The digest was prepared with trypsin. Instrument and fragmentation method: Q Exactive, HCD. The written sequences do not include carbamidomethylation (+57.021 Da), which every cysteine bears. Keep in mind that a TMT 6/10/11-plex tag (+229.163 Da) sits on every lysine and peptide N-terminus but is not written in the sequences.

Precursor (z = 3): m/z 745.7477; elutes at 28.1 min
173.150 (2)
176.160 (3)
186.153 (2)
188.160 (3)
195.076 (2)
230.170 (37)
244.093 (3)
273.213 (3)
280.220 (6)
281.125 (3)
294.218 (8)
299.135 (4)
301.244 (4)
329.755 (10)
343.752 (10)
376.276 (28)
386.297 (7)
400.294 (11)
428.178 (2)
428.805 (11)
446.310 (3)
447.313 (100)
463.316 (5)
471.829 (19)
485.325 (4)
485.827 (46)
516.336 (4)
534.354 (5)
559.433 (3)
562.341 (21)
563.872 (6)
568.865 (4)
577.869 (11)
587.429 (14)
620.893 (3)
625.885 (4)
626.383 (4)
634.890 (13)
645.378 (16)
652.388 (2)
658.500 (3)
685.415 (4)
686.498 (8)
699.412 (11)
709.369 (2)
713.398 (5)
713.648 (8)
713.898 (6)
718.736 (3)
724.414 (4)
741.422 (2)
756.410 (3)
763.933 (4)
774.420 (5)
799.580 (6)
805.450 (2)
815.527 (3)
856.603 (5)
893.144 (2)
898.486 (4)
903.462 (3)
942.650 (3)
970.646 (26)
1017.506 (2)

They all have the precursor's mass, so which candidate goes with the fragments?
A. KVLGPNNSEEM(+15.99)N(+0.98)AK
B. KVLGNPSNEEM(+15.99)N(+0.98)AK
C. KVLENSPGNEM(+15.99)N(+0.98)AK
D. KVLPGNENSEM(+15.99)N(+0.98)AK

Option B. Matched b and y fragment ions: 16 for A, 19 for B, 12 for C and 13 for D.

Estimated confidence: high
Peaks accounted for: y2 (447.313) | b5²⁺ (485.827) | intact tag (230.170) | y1 (376.276) | b5 (970.646) | y3 (562.341) | y4-CH4SO (645.378) | b1 (587.429) | b8²⁺ (634.890) | b3²⁺ (400.294) | b9²⁺ (699.412) | b4²⁺ (428.805) | b7²⁺ (577.869) | b2²⁺ (343.752) | b1²⁺ (294.218) | b2 (686.498) | b3 (799.580) | y5-CH4SO (774.420) | b4 (856.603) | b6²⁺ (534.354) | b10²⁺ (763.933) | b8-NH3²⁺ (626.383) | internal NPS (299.135) | p-CH4SO³⁺ (724.414) | b7-H2O²⁺ (568.865) | b8-H2O²⁺ (625.885) | a5 (942.650) | y6-CH4SO (903.462) | a1 (559.433) | internal NE (244.093) | internal NPS-H2O (281.125) | a2 (658.500) | y4 (709.369) | y7-CH4SO (1017.506) | internal PSNE (428.178)